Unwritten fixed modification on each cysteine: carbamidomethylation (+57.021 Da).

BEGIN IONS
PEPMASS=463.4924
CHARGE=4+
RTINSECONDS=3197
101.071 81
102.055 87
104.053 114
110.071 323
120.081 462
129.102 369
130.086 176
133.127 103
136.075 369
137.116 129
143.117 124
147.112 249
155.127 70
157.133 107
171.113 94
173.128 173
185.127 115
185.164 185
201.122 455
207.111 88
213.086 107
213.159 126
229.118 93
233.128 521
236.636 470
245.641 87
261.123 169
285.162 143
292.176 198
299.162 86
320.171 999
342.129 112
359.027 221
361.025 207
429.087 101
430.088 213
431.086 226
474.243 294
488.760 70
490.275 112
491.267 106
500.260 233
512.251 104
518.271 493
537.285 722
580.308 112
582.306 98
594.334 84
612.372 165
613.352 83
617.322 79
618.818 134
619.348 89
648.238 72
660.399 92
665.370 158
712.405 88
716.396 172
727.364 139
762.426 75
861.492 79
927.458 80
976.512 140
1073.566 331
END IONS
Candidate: RYPTPYPDELKNMVK (prob. 0.98)
Modified residues: none; Matched intensity: 44%
Peak identities: 102.055 -> E immonium, 104.053 -> M immonium, 129.102 -> y1-H2O, 130.086 -> y1-NH3, 136.075 -> Y immonium, 147.112 -> y1, 292.176 -> a2, 299.162 -> b5-H2O(2+), 320.171 -> b2, 342.129 -> int(PDE), 474.243 -> y4-NH3, 488.760 -> y8(2+), 490.275 -> a4, 491.267 -> y4, 500.260 -> b4-H2O, 518.271 -> b4, 537.285 -> y9(2+), 618.818 -> y10(2+), 861.492 -> y7, 976.512 -> y8, 1073.566 -> y9

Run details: Sample origin: Homo sapiens. Conditions of this sample: extract: whole proteome; method: triplex SILAC (light/medium/heavy), basic reversed-phase fractionation, Q Exactive; silac mix: light lenalidomide 1 uM, medium lenalidomide 10 uM, heavy DMSO; fraction: 09. The sample was digested using trypsin. Fragment ions were generated by HCD.